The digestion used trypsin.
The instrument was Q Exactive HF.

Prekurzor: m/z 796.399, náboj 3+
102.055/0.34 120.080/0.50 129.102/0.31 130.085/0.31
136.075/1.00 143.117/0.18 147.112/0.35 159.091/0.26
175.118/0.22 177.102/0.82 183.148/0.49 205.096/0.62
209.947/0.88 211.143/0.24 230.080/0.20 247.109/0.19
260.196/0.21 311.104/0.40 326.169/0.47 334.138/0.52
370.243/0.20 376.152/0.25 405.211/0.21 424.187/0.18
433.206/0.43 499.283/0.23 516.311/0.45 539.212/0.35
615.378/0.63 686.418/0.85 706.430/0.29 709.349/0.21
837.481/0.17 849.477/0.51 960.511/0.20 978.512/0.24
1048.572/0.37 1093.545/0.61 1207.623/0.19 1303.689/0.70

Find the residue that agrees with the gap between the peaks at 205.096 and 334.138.
Measured gap 129.042 versus residue mass 129.043: a match to glutamate (E).

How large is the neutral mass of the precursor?
It is 2386.175 Da, since (m/z − 1.00728) × 3 gives that value.

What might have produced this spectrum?
1) GFEVLYM[Oxidation]VEPIDEYAVQQLK 0.99

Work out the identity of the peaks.
102.055: imm(E); 120.080: imm(F); 129.102: y1-H2O; 130.085: y1-NH3; 136.075: imm(Y); 147.112: y1; 177.102: a2; 183.148: PI-CO internal; 205.096: b2; 211.143: PI internal; 247.109: M[Oxidation]V internal; 260.196: y2; 311.104: YM[Oxidation] internal; 326.169: VEP internal; 334.138: b3; 370.243: y3-H2O; 376.152: M[Oxidation]VE internal; 405.211: a4; 424.187: LYM[Oxidation] internal; 433.206: b4; 499.283: y4-NH3; 516.311: y4; 539.212: YM[Oxidation]VE internal; 615.378: y5; 686.418: y6; 709.349: b6; 849.477: y7; 960.511: y8-H2O; 978.512: y8; 1093.545: y9; 1303.689: y11

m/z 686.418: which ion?
The m/z 686.418 peak is y6, meaning the last 6 residues (AVQQLK), charge 1+.

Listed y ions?
y1, y2, y4, y5, y6, y7, y8, y9 and y11.

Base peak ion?
What appears at m/z 136.075 is imm(Y), namely the immonium ion of tyrosine.